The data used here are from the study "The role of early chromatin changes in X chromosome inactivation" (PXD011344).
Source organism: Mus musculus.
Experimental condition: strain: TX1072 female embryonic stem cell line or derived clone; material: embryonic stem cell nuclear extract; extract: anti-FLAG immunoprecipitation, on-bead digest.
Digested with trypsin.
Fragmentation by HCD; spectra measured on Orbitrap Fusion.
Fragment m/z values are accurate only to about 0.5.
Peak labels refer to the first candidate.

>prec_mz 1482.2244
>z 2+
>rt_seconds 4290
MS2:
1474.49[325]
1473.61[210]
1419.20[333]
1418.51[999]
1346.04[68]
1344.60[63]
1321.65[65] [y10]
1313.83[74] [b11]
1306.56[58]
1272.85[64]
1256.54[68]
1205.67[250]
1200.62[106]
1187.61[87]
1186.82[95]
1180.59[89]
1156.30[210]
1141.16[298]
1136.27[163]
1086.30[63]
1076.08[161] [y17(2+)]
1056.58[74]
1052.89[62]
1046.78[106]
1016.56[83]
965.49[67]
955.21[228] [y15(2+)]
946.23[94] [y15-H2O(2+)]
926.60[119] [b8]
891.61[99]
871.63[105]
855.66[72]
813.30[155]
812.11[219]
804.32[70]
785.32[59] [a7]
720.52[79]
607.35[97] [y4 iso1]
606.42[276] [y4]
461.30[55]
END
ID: IAQLEEELEEEQSNMELLNDRFRK, probability 0.90
Modifications: none | Elemental formula: C125H203N35O46S | Calculated monoisotopic mass: 2962.4342 Da | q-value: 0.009 | Protein: Myosin-10 (Myh10, Q61879) | Position in protein: 1738-1761 | Taxon: Mus musculus